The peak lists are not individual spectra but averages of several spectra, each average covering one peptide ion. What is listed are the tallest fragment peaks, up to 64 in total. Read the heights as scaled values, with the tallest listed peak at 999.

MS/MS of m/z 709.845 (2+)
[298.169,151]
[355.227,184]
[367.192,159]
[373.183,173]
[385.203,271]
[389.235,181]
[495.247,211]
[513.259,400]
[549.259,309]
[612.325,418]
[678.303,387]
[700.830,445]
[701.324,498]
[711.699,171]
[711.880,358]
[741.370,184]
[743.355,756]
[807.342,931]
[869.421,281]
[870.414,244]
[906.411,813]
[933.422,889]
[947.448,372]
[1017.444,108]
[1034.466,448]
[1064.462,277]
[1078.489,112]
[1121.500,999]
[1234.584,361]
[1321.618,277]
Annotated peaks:
y3: 389.235
y4: 549.259
y5: 678.303
y6: 807.342
y7: 906.411
y8: 1034.466
y9: 1121.500
y10: 1234.584
y11: 1321.618
b3: 298.169
b4: 385.203
b5: 513.259
b6: 612.325
b7: 741.370
b8: 870.414
y8-NH3: 1017.444
b4-H2O: 367.192
b5-H2O: 495.247
p-H2O++: 700.830
p-NH3++: 701.324
Candidates:
#1 PSLSQVEEC[Carbamidomethyl]LEK, 99%
Mods: carbamidomethylation on C9 | Formula: C59H99N15O23S | Calculated monoisotopic mass: 1417.6759 Da | Matched intensity: 69% | Stretches of unproven order: L10-K12

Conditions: Organism(s): Zea mays. How were the ions fragmented? By CID.